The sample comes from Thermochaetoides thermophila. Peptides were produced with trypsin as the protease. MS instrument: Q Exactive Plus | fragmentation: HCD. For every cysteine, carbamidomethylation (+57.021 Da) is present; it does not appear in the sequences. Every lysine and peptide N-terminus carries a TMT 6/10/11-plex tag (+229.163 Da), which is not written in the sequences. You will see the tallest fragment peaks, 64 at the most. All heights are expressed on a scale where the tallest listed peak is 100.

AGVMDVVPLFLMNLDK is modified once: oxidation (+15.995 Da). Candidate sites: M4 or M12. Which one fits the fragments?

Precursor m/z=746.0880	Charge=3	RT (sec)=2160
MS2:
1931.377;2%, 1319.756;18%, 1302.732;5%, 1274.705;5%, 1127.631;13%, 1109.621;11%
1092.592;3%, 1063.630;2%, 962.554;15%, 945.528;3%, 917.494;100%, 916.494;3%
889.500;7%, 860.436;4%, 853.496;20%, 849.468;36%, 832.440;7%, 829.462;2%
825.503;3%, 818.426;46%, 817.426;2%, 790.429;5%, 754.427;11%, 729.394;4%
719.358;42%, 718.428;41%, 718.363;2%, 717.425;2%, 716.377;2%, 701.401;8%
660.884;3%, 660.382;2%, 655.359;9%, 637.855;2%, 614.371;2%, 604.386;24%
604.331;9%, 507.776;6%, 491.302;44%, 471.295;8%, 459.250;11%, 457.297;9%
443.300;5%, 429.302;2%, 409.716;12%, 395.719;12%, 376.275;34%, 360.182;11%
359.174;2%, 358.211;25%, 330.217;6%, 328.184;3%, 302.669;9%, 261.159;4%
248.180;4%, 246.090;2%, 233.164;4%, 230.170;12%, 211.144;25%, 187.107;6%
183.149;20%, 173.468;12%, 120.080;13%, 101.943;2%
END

With the modification at M4, the peptide reads AGVM(+15.99)DVVPLFLMNLDK. b5 at 719.358, b6 at 818.426 and b7 at 917.494 will fit M4 but will not fit M12.

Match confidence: 0.99
Fragment matches:
120.080  immonium F
183.149  internal PL-CO
211.144  internal PL
230.170  cleaved tag
233.164  internal LF-CO
246.090  internal MN
261.159  internal LF
358.211  internal PLF
359.174  internal LMN
376.275  y1
429.302  a3
457.297  b3
471.295  internal PLFL
491.302  y2
604.331  b4
604.386  y3
655.359  b5-CH4SO
660.382  y9^2
660.884  y9^2+i
701.401  y4-NH3
716.377  internal PLFLMN
718.428  y4
719.358  b5
754.427  b6-CH4SO
790.429  a6
818.426  b6
832.440  y5-NH3
849.468  y5
853.496  b7-CH4SO
889.500  a7
917.494  b7
945.528  y6-NH3
962.554  y6
1063.630  b9-CH4SO
1092.592  y7-NH3
1109.621  y7
1127.631  b9
1274.705  b10
1302.732  y9-NH3
1319.756  y9